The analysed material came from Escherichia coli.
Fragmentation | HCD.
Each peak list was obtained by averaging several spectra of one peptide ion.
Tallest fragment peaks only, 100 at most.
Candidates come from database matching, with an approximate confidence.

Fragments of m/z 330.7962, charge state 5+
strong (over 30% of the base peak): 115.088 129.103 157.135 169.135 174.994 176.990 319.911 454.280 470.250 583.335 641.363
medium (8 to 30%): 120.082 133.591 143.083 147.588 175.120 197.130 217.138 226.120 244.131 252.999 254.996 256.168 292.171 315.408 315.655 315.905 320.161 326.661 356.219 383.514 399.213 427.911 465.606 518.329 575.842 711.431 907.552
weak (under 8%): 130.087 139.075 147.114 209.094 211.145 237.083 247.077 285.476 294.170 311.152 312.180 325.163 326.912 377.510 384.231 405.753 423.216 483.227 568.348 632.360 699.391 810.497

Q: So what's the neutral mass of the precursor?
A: Evaluating 5 × (m/z − 1.00728) gives 1648.945 Da.

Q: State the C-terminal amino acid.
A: It is arginine (R).

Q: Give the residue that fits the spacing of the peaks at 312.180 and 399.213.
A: A residue mass of 87.032, that of serine (S), matches the observed gap of 87.033.

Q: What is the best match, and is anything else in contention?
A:
  IAALMDKPVKLASHR - 0.99

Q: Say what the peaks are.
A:
115.088 internal AA-28
143.083 internal AA
157.135 a_2
169.135 internal PV-28
175.120 y_1
197.130 internal PV
244.131 internal DK
247.077 internal MD
256.168 b_3
292.171 y_5(2+)
294.170 y_2-18
312.180 y_2
356.219 y_6(2+)
384.231 y_10(3+)
399.213 y_3
405.753 y_7(2+)
427.911 y_11(3+)
454.280 y_8(2+)
465.606 y_12(3+)
470.250 y_4
518.329 y_9(2+)
575.842 y_10(2+)
583.335 y_5
632.360 y_11-18(2+)
641.363 y_11(2+)
711.431 y_6
810.497 y_7
907.552 y_8

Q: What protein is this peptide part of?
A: Uridine phosphorylase (udp, P12758), residues 34 to 48.

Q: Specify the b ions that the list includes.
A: b3.

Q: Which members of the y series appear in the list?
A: y1, y2, y3, y4, y5, y6, y7, y8, y9, y10, y11 and y12.

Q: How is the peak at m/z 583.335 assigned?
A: The peak at m/z 583.335 is assigned to y_5, which represents the last 5 residues (LASHR), charge 1+.